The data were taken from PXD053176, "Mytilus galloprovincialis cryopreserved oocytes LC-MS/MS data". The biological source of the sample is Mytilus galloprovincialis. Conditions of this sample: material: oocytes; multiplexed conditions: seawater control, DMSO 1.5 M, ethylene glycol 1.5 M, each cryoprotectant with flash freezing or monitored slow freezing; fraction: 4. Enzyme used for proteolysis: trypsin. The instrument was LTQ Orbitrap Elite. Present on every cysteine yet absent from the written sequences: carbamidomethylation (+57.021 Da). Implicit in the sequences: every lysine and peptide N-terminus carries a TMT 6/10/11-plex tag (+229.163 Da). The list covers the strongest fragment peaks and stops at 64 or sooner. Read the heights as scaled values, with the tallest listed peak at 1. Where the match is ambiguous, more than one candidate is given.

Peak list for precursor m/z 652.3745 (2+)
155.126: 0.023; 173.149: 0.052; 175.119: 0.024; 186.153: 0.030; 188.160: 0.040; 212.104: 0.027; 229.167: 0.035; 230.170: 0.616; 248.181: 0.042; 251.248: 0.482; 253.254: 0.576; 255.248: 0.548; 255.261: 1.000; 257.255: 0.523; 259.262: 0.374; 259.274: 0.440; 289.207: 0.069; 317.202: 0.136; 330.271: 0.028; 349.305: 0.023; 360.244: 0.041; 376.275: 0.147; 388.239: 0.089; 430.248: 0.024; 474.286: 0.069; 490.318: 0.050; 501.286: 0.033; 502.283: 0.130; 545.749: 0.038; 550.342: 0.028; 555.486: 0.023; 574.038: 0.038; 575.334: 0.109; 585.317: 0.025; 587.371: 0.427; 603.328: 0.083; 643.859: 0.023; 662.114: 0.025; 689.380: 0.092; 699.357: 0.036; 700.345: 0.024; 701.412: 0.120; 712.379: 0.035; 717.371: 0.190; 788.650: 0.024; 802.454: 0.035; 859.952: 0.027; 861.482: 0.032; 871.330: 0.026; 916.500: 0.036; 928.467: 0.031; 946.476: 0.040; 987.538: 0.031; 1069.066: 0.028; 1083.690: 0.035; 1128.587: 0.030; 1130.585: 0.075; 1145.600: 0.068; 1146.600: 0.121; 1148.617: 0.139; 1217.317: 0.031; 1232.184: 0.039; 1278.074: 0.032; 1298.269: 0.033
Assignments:
  230.170 tag ion
  289.207 a1
  317.202 b1
  360.244 a2
  376.275 y1
  388.239 b2
  474.286 a3
  490.318 y2
  502.283 b3
  575.334 a4
  585.317 b4-H2O
  587.371 y3
  603.328 b4
  643.859 precursor-NH3²⁺
  689.380 a5
  699.357 b5-H2O
  700.345 b5-NH3
  701.412 y4
  717.371 b5
  802.454 y5
  916.500 y6
  928.467 b7
  987.538 y7
Best hit: SANTNPNK
Confidence: 99%
Alternative assignments: none found
Modified residues: only the fixed ones | Formula: C49[13C]8H96N14[15N]2O18 | Calculated mass: 1302.7298 Da | Precursor mass error: +3.6 ppm | Explained intensity: 33% | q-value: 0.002 | Species: Mytilus galloprovincialis | Neutral mass: 1302.734 Da | Termini: one end was not made by the enzyme | Residues whose order the peaks leave open: none